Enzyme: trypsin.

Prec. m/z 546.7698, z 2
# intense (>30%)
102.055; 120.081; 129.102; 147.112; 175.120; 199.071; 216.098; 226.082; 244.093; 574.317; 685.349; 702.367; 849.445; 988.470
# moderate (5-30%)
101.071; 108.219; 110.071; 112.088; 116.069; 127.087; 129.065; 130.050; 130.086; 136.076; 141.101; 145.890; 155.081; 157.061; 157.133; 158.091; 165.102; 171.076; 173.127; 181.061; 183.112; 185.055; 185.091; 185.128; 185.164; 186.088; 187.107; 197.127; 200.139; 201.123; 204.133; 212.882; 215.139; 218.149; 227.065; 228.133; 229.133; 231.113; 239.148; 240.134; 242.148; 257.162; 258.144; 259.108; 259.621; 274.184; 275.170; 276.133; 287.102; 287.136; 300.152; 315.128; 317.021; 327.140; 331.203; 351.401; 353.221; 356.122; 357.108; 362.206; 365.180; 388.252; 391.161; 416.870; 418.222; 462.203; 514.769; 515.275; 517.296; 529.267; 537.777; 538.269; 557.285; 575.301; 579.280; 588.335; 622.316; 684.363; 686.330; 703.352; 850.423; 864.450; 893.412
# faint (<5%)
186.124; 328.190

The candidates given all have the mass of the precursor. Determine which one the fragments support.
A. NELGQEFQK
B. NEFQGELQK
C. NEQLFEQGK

Option B: NEFQGELQK. Matches among the b and y ions: 4 for A, 9 for B and 4 for C.

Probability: 0.99
Annotated peaks: 147.11 -> y1; 275.17 -> y2; 388.25 -> y3; 517.30 -> y4; 574.32 -> y5; 702.37 -> y6; 849.45 -> y7; 244.09 -> b2; 391.16 -> b3; 129.10 -> y1-H2O; 130.09 -> y1-NH3; 257.16 -> y2-H2O; 258.14 -> y2-NH3; 557.29 -> y5-NH3; 684.36 -> y6-H2O; 685.35 -> y6-NH3; 226.08 -> b2-H2O; 227.07 -> b2-NH3; 216.10 -> a2; 158.09 -> internal-QG-CO; 186.09 -> internal-QG; 242.15 -> internal-LQ; 276.13 -> internal-FQ; 300.15 -> internal-GEL; 315.13 -> internal-QGE; 101.07 -> Q immonium; 102.06 -> E immonium; 120.08 -> F immonium